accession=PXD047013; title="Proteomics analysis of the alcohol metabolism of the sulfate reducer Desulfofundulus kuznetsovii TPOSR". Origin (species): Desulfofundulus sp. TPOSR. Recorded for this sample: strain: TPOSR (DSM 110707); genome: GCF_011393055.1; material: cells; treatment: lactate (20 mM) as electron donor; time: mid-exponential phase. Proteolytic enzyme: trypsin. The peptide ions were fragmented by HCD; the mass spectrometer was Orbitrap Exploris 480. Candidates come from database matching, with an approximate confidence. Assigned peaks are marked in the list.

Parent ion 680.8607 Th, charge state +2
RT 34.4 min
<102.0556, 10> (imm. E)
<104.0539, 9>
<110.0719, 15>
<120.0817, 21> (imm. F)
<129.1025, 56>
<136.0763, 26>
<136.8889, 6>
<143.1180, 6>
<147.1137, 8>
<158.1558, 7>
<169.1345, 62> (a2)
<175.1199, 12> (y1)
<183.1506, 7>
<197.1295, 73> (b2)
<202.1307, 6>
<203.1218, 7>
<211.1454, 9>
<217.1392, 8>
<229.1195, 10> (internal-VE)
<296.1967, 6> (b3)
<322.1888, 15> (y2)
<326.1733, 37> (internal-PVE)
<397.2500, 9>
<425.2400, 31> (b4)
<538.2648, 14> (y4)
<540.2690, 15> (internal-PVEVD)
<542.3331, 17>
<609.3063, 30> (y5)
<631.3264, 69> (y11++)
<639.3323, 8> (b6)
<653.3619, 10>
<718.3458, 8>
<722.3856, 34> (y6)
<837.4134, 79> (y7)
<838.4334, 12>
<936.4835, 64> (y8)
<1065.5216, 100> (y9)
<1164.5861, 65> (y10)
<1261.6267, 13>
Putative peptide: VPVEVDIASEFR
Assignment confidence: firm
Alternative assignments: none found
Modifications: none; Elemental formula: C61H97N15O20; Error: +2.5 ppm; Explained intensity: 76%; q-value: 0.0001; From protein: Glutamine--fructose-6-phosphate aminotransferase [isomerizing] (glmS, A0A1M6E4Q7); Protein positions: 321-332; Stretches of unproven order: S9-E10